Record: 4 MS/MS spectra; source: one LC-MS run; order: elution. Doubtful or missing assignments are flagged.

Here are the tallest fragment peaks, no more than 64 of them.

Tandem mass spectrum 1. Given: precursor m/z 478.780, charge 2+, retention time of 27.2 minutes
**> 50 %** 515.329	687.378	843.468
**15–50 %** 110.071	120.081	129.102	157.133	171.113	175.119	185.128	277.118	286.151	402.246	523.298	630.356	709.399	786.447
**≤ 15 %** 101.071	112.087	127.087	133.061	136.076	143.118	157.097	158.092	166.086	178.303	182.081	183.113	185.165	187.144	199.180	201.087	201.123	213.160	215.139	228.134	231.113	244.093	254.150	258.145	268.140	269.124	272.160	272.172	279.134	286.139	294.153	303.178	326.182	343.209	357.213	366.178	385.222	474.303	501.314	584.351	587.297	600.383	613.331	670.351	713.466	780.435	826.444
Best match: IGGLAEQIR
Confidence: low, 60%
Alternative assignments: none
Peak identities: {"101.071": "Imm-Q", "112.087": "Imm-R-17", "143.118": "a2", "158.092": "y1-17", "171.113": "b2", "175.119": "y1", "228.134": "b3", "786.447": "y7", "826.444": "y8-17", "843.468": "y8"}

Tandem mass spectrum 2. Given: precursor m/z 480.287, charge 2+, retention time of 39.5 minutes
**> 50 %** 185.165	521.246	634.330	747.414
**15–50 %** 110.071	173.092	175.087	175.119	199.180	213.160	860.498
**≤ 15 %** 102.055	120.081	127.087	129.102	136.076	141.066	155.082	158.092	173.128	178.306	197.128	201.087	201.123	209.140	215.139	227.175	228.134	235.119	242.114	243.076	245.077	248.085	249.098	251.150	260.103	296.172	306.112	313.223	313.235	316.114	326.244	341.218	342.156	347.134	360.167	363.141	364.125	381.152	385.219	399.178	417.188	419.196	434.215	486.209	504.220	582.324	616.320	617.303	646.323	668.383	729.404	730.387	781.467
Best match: VLLISC(+57.02)VR
Confidence: fairly high, 95%
Alternative assignments: none
Theoretical neutral mass: 958.5634 Da
Bond coverage: 6 of 7
Protein match: alpha-glucosidase (O3P69_009937, A0AAW0SNV8)
Protein positions: 38-45
Species: Scylla paramamosain
Peak identities: {"158.092": "y1-17", "173.128": "int IS-28", "175.119": "y1", "185.165": "a2", "199.180": "int LL-28", "201.123": "int IS", "213.160": "b2", "227.175": "int LL", "260.103": "int C(+57.02)V", "326.244": "b3", "347.134": "int SC(+57.02)V", "417.188": "y3-17", "434.215": "y3", "504.220": "y4-17", "521.246": "y4", "616.320": "y5-18", "617.303": "y5-17", "634.330": "y5", "668.383": "b6-18", "729.404": "y6-18", "730.387": "y6-17", "747.414": "y6", "860.498": "y7"}

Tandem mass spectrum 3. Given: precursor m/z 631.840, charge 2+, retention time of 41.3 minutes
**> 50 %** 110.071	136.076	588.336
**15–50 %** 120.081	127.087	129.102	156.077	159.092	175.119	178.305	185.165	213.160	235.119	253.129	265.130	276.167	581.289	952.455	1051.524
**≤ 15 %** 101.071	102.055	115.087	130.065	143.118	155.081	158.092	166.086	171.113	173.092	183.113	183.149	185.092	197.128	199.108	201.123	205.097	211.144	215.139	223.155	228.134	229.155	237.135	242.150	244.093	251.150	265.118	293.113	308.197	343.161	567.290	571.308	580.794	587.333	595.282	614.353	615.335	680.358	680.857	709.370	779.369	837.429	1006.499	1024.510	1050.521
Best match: VIVDQLGFDTR
Confidence: low, 45%
Alternative assignments: none
Peak identities: {"101.071": "Imm-Q", "120.081": "Imm-F", "158.092": "y1-17", "175.119": "y1", "185.165": "a2", "213.160": "b2", "276.167": "y2", "595.282": "y5", "1050.521": "y9"}

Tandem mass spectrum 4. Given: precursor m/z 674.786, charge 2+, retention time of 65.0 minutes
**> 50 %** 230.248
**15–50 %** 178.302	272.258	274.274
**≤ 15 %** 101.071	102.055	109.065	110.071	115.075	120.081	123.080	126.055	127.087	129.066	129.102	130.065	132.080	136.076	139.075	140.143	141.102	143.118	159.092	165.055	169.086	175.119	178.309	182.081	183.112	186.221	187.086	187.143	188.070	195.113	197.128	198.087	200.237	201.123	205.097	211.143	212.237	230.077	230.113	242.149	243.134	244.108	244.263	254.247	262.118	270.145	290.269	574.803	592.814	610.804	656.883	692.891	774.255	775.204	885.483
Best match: no confident match

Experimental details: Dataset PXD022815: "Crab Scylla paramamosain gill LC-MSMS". The sample material stems from Scylla paramamosain. Peptides were generated by digestion with trypsin. Mass spectrometer Orbitrap Fusion Lumos, fragmentation HCD.